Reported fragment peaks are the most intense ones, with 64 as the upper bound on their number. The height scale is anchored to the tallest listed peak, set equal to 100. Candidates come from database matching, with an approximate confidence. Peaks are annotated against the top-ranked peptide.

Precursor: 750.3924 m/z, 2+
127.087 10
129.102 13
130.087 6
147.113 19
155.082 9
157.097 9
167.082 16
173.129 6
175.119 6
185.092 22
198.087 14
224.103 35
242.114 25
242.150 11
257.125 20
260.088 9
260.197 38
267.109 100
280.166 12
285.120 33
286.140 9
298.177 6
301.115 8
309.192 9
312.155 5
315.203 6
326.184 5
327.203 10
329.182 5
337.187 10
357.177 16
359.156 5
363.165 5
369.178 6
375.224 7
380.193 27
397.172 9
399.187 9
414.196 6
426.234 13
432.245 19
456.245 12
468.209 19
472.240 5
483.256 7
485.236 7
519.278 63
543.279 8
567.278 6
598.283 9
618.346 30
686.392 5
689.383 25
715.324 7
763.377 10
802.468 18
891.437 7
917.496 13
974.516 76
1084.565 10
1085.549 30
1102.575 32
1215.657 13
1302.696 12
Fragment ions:
147.11: y1
260.20: y2
375.22: y3
432.25: y4
519.28: y5
618.35: y6
689.38: y7
802.47: y8
917.50: y9
974.52: y10
1102.58: y11
1215.66: y12
1302.70: y13
198.09: b2
285.12: b3
129.10: y1-H2O
130.09: y1-NH3
1084.57: y11-H2O
1085.55: y11-NH3
543.28: y11-NH3++
267.11: b3-H2O
380.19: b4-H2O
257.13: a3
157.10: internal PS-CO
167.08: internal PS-H2O
185.09: internal PS
242.15: internal LQ
260.09: internal SGD
280.17: internal PSL-H2O
286.14: internal GDL
298.18: internal PSL
301.12: internal QGD
329.18: internal SLQ
357.18: internal GDLA
359.16: internal VSGD
414.20: internal LQGD
426.23: internal PSLQ
483.26: internal PSLQG
598.28: internal PSLQGD
Match: (carb)-GPSLQGDLAVSGDIK, 0.99
Mass error: +5.0 ppm | Explained intensity: 77% | Backbone bonds with an ion: 13 of 14 | From protein: Neuroblast differentiation-associated protein AHNAK (AHNAK, Q09666) | Location: 5367-5381 | Species: Homo sapiens

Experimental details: Source organism: Homo sapiens. Sample details: clinical group: histologically normal; time: adult; material: monocytes; extract: basic reversed-phase peptide fractionation; method: basic reversed-phase fractionation, LTQ Orbitrap Elite; fraction: 18. The enzyme used for digestion was trypsin. How were the ions fragmented? By HCD.